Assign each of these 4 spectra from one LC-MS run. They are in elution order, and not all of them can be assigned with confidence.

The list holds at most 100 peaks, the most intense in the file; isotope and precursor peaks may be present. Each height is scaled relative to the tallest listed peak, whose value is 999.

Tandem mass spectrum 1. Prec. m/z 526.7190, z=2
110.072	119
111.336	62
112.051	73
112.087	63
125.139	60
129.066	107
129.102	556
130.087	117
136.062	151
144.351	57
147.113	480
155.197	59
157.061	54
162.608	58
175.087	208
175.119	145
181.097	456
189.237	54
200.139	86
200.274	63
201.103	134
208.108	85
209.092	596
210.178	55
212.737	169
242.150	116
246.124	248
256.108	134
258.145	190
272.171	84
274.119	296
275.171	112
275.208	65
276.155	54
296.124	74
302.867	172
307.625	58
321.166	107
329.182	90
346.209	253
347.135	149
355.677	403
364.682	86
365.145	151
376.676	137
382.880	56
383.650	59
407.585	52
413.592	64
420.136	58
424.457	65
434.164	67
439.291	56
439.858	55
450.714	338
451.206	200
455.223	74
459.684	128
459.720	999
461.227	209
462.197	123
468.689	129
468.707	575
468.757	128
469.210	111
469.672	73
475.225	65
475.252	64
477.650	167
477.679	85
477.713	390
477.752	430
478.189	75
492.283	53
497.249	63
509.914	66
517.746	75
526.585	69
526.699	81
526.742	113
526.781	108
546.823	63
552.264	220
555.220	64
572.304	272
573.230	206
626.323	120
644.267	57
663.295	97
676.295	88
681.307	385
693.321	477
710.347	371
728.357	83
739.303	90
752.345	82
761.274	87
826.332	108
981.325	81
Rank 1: EPSS(+79.97)PEAQK (firm, 98%)
Marked peaks:
* 209.092 = b2-H2O
* 129.102 = y1-H2O
* 147.113 = y1
* 572.304 = y5
* 346.209 = y3
* 258.145 = y2-NH3
* 462.197 = y8++
* 130.087 = y1-NH3
* 275.171 = y2
* 826.332 = y7
* 321.166 = y6-H3PO4++
* 739.303 = y6
* 329.182 = y3-NH3
* 364.682 = y7-H3PO4++
* 728.357 = y7-H3PO4
* 296.124 = b3-H2O
* 475.252 = y4

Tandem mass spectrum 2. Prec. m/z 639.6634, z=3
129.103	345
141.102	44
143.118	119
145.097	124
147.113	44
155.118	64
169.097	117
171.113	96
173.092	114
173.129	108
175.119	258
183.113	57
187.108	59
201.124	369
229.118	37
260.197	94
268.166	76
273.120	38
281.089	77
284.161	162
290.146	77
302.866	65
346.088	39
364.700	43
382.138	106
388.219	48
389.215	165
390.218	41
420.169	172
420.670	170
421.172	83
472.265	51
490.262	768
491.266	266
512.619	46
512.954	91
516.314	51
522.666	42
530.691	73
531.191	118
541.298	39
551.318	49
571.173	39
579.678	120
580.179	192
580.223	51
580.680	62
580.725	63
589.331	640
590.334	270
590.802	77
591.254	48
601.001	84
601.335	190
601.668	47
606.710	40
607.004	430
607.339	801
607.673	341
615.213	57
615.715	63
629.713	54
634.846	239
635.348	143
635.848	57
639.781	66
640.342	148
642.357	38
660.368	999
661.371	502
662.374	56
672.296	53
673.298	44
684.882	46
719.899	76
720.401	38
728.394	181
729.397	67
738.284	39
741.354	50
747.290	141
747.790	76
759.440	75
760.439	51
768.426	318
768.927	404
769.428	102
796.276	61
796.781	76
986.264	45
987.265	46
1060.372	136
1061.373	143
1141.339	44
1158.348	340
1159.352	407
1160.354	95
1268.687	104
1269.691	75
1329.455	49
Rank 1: S(+79.97)LTPAVPVESKPDKPSGK (fair, 65%) or SLT(+79.97)PAVPVESKPDKPSGK (speculative, 30%)
Localization is not certain.
Marked peaks (top candidate):
* 607.339 = parent-H3PO4+++ isotope
* 607.004 = parent-H3PO4+++
* 768.927 = y15++ isotope
* 129.103 = y1-H2O
* 607.673 = parent-H3PO4+++ 2nd isotope
* 768.426 = y15++
* 634.846 = y12++
* 728.394 = y7
* 284.161 = b3-H3PO4
* 635.348 = y12++ isotope
* 382.138 = b3
* 1268.687 = y12
* 769.428 = y15++ 2nd isotope
* 281.089 = b2
* 719.899 = y14++
* 1269.691 = y12 isotope
* 729.397 = y7 isotope
* 187.108 = y2-NH3
* 183.113 = b2-H3PO4
* 635.848 = y12++ 2nd isotope
* 516.314 = y5
* 472.265 = y9++
* 551.318 = b6-H3PO4
* 388.219 = y4
* 512.619 = y15+++
* 147.113 = y1
* 364.700 = y7++
* 720.401 = y14++ isotope

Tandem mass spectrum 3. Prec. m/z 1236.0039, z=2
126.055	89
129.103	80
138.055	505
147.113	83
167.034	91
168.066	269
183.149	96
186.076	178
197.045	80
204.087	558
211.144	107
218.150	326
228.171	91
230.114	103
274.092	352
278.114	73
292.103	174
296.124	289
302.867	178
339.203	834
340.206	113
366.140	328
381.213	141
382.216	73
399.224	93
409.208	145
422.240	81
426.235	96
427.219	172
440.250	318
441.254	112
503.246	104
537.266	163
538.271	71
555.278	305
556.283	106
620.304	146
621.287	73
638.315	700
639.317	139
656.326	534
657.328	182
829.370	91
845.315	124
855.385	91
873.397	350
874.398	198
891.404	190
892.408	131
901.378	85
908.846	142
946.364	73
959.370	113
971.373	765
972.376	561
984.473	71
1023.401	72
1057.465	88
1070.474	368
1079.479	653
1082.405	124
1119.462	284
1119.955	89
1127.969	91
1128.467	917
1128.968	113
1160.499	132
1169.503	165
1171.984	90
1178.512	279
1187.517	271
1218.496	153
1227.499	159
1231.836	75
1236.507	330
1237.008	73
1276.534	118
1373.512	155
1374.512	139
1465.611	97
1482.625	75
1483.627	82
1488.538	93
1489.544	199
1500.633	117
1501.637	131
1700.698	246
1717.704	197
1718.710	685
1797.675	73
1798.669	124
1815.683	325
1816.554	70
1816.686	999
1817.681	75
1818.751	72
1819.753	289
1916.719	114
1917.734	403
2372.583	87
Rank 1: ESPLQTPTEDGSEEPGSETS(+79.97)DAK (tentative, 60%) or ESPLQTPTEDGSEEPGSET(+79.97)SDAK (speculative, 30%) or ESPLQTPTEDGSEEPGS(+79.97)ETSDAK (speculative, 5%)
Localization is not certain.
Marked peaks (top candidate):
* 339.203 = int. PLQ
* 971.373 = y9
* 638.315 = b6-H2O
* 972.376 = y9 isotope
* 656.326 = b6
* 873.397 = y9-H3PO4
* 218.150 = y2
* 1815.683 = y17
* 440.250 = int. PLQT
* 555.278 = b5
* 296.124 = b3-H2O
* 1119.462 = y21-NH3++
* 874.398 = y9-H3PO4 isotope
* 1717.704 = y17-H3PO4
* 657.328 = b6 isotope
* 427.219 = b4
* 537.266 = b5-H2O
* 1227.499 = parent-NH3++
* 1373.512 = y13
* 409.208 = b4-H2O
* 639.317 = b6-H2O isotope
* 1374.512 = y13 isotope
* 1501.637 = b14 isotope
* 1798.669 = y17-NH3
* 1082.405 = y10-H2O
* 1500.633 = b14
* 1916.719 = y18
* 340.206 = int. PLQ isotope
* 441.254 = int. PLQT isotope
* 556.283 = b5 isotope
* 503.246 = y5-H3PO4
* 426.235 = int. SPLQ
* 1488.538 = y14
* 399.224 = a4
* 1127.969 = y21++
* 1119.955 = y21-NH3++ isotope
* 147.113 = y1
* 1483.627 = b14-H2O isotope
* 129.103 = y1-H2O
* 1482.625 = b14-H2O
* 1797.675 = y17-H2O
* 1818.751 = y18-H3PO4
* 538.271 = b5-H2O isotope

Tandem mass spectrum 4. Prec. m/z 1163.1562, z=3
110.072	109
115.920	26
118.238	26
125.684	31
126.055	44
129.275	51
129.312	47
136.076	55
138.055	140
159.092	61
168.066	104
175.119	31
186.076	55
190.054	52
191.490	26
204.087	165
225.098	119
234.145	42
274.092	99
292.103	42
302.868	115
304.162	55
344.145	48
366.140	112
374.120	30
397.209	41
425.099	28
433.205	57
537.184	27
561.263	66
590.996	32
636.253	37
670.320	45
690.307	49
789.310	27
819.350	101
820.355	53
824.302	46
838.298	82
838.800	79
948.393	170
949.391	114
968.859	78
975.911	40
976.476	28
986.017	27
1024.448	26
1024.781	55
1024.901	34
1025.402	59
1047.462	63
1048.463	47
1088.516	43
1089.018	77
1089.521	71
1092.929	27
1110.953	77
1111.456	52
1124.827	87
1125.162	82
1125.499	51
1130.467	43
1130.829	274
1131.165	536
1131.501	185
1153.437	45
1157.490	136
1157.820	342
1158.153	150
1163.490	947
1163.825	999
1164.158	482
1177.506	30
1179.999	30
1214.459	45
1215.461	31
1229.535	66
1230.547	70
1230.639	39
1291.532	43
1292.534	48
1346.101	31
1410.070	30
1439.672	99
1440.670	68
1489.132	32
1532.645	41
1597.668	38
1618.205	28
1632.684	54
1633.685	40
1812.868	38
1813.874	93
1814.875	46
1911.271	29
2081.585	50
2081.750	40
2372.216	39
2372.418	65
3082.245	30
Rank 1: HSAESSTSEDNS(+79.97)PEHPYLPLVTDEDSWYSK (tentative, 45%) or HSAESSTS(+79.97)EDNSPEHPYLPLVTDEDSWYSK (speculative, 30%) or HSAES(+79.97)STSEDNSPEHPYLPLVTDEDSWYSK (speculative, 5%)
Localization is not certain.
Marked peaks (top candidate):
* 1157.820 = parent-NH3+++ isotope
* 204.087 = b4-H2O++
* 1158.153 = parent-NH3+++ 2nd isotope
* 1157.490 = parent-NH3+++
* 225.098 = b2
* 110.072 = imm. H
* 1439.672 = y12
* 838.298 = b15++
* 838.800 = b15++ isotope
* 1089.018 = y18++ isotope
* 1089.521 = y18++ 2nd isotope
* 1230.547 = y10 isotope
* 1440.670 = y12 isotope
* 1229.535 = y10
* 159.092 = imm. W
* 1025.402 = b18++ isotope
* 136.076 = imm. Y
* 670.320 = y5
* 1214.459 = b12-H3PO4
* 1130.467 = y9
* 1088.516 = y18++
* 234.145 = y2
* 397.209 = y3
* 975.911 = b18-H3PO4++
* 1812.868 = y15
* 1024.901 = b18++
* 1215.461 = b12-H3PO4 isotope
* 789.310 = b15-H3PO4++

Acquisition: Organism: Homo sapiens. The sample: material: brain tissue, entorhinal cortex; clinical group: Alzheimer's disease (Braak stage III-IV); extract: Fe(III)-IMAC phosphopeptide enrichment. Enzyme: trypsin. Fragment spectra were generated by HCD and measured on Q Exactive HF.